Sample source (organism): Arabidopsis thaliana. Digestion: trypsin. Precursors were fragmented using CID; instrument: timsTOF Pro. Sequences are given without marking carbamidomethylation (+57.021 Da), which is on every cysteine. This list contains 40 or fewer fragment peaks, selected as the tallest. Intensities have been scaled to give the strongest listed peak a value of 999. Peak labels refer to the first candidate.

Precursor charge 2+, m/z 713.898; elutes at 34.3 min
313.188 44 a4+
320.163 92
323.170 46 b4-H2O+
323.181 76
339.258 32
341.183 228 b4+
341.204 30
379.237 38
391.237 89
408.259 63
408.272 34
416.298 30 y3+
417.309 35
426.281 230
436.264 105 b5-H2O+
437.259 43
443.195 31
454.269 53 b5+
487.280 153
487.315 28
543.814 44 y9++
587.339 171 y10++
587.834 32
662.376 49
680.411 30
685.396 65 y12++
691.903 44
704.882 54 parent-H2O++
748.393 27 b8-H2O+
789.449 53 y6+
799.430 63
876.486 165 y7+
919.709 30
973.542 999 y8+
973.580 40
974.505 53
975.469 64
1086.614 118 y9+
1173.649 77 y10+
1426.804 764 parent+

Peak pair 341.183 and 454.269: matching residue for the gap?
Here the gap is 113.086, a match for leucine or isoleucine (L/I) with its residue mass of 113.084.

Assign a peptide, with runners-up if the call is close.
* GPVSLPSQMNLKR [confident, 99%]